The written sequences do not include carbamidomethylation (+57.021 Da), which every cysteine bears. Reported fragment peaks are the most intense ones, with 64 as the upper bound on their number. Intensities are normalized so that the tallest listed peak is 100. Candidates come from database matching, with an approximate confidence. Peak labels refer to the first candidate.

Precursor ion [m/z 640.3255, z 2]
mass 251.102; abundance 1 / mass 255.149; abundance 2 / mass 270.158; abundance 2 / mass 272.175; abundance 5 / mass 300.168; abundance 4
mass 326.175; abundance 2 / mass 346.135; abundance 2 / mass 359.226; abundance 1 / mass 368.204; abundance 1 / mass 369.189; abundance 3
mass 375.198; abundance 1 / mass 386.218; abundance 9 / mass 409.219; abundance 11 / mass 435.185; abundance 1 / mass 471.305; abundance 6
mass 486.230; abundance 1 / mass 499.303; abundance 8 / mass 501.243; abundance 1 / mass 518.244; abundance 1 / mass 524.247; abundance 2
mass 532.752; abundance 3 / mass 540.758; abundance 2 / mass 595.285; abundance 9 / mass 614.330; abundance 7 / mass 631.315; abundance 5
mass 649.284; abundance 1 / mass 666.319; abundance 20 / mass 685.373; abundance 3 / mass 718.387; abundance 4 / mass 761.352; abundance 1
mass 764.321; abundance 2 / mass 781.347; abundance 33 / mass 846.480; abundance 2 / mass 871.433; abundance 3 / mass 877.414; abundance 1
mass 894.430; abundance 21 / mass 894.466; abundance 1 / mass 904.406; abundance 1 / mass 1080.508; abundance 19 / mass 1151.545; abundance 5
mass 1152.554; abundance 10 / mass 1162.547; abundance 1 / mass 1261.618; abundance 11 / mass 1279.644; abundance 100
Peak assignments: 272.18: internal WI-CO | 300.17: internal WI | 368.20: b3-H2O | 369.19: b3-NH3 | 386.22: b3 | 409.22: y3 | 471.31: a4 | 499.30: b4 | 524.25: y4 | 540.76: y9^2 | 595.29: y5 | 614.33: b5 | 631.32: precursor-H2O^2 | 649.28: y6-NH3 | 666.32: y6 | 685.37: b6 | 764.32: y7-NH3 | 781.35: y7 | 871.43: b8 | 877.41: y8-NH3 | 894.43: y8 | 1080.51: y9 | 1151.55: y10 | 1279.64: precursor
Candidates:
1. KAWIDAADYAR	99%
PTMs: none
Monoisotopic mass: 1278.6357 Da
Precursor mass error: +0.6 ppm
Backbone bonds with an ion: 8 of 10
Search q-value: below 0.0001
Protein match: Imidazolonepropionase related amidohydrolase (CCNA_02050, A0A0H3C824)
Species: Caulobacter vibrioides
Stretches of unproven order: Y9-R11
Probable co-eluting peptide: DTFAKPVFAER (2+), giving 375.20: y3 | 435.19: b4 | 718.39: y6 | 846.48: y7

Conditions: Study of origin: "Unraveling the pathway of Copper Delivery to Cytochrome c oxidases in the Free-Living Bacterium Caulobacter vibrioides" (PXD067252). The sample comes from Caulobacter vibrioides NA1000. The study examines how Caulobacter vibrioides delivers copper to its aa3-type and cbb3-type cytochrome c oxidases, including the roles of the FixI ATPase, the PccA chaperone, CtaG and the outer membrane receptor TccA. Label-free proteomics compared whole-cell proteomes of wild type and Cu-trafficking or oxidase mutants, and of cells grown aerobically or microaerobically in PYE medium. The sample: strain: NA1000; material: whole cells. The proteins had been digested by trypsin. Source instrument: timsTOF Pro.